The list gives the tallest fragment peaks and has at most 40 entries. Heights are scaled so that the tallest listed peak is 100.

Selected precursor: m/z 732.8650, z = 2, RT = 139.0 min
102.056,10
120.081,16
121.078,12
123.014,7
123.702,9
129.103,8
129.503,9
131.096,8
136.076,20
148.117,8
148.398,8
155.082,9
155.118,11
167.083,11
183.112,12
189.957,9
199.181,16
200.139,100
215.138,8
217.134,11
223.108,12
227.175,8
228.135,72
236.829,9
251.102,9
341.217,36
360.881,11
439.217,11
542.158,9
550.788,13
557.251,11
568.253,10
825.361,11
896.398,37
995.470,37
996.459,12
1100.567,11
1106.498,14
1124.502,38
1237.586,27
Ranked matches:
1. NLIEVAEQEYEK | 0.99
Modifications: none
Molecular formula: C64H101N15O24
Theoretical neutral mass: 1463.7144 Da
Bonds covered: 7 of 11
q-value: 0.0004
Residues the ladder does not order: N1-L2, E7-Q8, Y10-K12
Interpreted peaks:
E immonium	102.06
y1-H2O	129.10
Y immonium	136.08
internal-LI-CO	199.18
a2	200.14
internal-LI	227.18
b2	228.14
b3	341.22
y3	439.22
y4	568.25
y6	825.36
y7	896.40
y8	995.47
y9-H2O	1106.50
y9	1124.50
y10	1237.59

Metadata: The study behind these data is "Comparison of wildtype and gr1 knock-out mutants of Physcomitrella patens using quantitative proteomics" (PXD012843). The sample material stems from Physcomitrium patens. The study asks how loss of the plastid/mitochondrial glutathione reductase GR1 affects the moss proteome and redox balance. Wild-type background (redox sensor line) and gr1 knockout protonema were metabolically labelled with 15N and mixed, under low light or after 1 h of high light, with one label swap per light condition. The sample: material: protonema; treatment: low light; mixed genotypes: wild type background (plastid roGFP2 sensor line) and gr1 knockout. Proteolytic enzyme: trypsin. Instrument: Q Exactive; fragmentation: HCD.